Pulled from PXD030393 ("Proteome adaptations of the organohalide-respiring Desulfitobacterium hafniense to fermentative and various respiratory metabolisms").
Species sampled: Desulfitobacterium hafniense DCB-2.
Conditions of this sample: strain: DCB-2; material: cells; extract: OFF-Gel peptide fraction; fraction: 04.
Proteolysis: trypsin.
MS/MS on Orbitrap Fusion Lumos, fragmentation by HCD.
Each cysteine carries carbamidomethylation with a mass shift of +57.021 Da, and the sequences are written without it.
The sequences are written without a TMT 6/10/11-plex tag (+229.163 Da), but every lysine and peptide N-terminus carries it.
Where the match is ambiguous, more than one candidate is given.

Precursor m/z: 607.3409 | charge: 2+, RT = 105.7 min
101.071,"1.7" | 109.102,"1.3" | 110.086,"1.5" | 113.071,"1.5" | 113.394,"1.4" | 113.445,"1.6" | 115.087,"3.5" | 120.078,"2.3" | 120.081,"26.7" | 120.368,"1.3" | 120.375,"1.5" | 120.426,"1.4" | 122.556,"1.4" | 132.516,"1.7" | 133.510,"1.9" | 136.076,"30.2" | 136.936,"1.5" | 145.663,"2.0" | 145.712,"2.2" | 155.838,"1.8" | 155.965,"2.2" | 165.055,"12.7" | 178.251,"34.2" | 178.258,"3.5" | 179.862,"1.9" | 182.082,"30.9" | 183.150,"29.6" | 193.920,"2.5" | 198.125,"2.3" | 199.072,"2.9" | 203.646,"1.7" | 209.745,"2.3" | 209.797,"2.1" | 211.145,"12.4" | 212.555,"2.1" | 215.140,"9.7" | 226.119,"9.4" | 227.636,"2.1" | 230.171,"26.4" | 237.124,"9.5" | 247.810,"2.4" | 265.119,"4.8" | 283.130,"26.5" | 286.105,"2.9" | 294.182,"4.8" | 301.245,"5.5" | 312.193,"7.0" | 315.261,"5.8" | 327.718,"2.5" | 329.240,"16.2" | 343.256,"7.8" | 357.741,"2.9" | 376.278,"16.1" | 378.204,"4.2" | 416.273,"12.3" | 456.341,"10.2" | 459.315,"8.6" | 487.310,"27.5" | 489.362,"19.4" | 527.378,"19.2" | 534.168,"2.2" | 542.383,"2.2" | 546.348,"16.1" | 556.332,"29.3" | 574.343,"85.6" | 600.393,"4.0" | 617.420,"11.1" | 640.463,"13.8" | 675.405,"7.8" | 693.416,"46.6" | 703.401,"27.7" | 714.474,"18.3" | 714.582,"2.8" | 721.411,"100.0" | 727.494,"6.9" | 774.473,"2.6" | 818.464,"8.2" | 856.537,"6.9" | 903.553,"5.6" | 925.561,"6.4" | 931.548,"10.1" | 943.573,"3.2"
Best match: VSASFPITY - very strong
Modifications: only the fixed ones; Intensity explained: 67%; Bond coverage: 8 of 8; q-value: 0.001; Source protein: Type IV pilus assembly PilZ (Dhaf_4131, B8FTP8); Protein positions: 105-113; Measured neutral mass: 1212.667 Da; Termini: one end was not made by the enzyme; Residues the ladder does not order: none
Identified fragments: 182.082 = y1 | 283.130 = y2 | 329.240 = b1 | 416.273 = b2 | 487.310 = b3 | 574.343 = b4 | 721.411 = b5 | 818.464 = b6 | 931.548 = b7 | 265.119 = y2-H2O | 378.204 = y3-H2O | 556.332 = b4-H2O | 703.401 = b5-H2O | 301.245 = a1 | 459.315 = a3 | 546.348 = a4 | 693.416 = a5 | 903.553 = a7 | 183.150 = internal-PI-CO | 211.145 = internal-PI | 215.140 = internal-IT | 294.182 = internal-PIT-H2O | 312.193 = internal-PIT | 120.081 = F immonium | 136.076 = Y immonium | 230.171 = tag ion